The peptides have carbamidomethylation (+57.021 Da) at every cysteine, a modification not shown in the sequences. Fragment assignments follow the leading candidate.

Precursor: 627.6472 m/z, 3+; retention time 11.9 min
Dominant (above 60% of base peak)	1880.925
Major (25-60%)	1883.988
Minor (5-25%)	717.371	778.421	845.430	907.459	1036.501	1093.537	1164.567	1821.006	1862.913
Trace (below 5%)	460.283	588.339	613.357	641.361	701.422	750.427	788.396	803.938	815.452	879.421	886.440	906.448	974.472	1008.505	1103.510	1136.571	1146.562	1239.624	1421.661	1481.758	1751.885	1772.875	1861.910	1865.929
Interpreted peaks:
460.283 → y4+
717.371 → y6+
788.396 → y7+
845.430 → y8+
974.472 → y9+
1103.510 → y10+
1751.885 → y15+
641.361 → b5+
778.421 → b6+
907.459 → b7+
1036.501 → b8+
1093.537 → b9+
1164.567 → b10+
1421.661 → b12+
1146.562 → b10-H2O+
750.427 → a6+
1008.505 → a8+
1136.571 → a10+
1880.925 → parent+
Top hit: EIRLEHEEGAPCTAIR
Posterior probability: 99%
Modifications: only the fixed ones; Molecular formula: C78H129N25O27S; Share of listed intensity explained: 71%; Bonds covered: 8 of 15; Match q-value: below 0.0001

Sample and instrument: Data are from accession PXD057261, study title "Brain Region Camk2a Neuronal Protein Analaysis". organism=Mus musculus. Sample conditions: extract: BONCAT-labelled protein enrichment (DBCO beads). Protease used: trypsin. Instrument = timsTOF Pro.